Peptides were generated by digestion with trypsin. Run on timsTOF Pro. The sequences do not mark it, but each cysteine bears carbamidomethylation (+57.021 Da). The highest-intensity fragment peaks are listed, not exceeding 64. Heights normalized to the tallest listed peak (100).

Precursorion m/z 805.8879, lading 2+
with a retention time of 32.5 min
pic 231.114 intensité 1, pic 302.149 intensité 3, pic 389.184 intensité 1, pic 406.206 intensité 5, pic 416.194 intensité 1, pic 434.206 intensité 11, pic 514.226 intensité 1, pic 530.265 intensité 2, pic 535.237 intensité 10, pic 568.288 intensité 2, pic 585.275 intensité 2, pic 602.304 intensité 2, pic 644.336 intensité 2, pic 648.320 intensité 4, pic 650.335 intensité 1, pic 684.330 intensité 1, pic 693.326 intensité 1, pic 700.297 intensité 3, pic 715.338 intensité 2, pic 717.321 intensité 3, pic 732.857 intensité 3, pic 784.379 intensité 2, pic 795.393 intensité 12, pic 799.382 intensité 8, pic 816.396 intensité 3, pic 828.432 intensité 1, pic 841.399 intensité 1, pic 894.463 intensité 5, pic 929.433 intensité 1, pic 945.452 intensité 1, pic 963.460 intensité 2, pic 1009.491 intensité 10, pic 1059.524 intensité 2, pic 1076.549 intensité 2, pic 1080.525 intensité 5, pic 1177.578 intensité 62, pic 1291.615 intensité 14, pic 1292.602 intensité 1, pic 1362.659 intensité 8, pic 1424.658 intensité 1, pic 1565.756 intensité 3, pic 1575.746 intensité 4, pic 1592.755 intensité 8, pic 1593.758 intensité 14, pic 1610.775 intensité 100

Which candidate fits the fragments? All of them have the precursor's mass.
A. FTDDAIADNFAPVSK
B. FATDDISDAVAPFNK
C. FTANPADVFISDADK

FTANPADVFISDADK, option C.

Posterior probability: 99%
Interpreted peaks: {"231.11": "b2-H2O", "302.15": "b3-H2O", "416.19": "b4-H2O", "434.21": "b4", "514.23": "b5-NH3", "530.27": "int. PADVF", "535.24": "y5", "585.28": "b6-NH3", "602.30": "b6", "648.32": "y6", "700.30": "b7-NH3", "717.32": "b7", "795.39": "y7", "816.40": "b8", "894.46": "y8", "945.45": "b9-H2O", "963.46": "b9", "1009.49": "y9", "1059.52": "b10-NH3", "1076.55": "b10", "1080.53": "y10", "1177.58": "y11", "1291.62": "y12", "1362.66": "y13", "1610.78": "precursor"}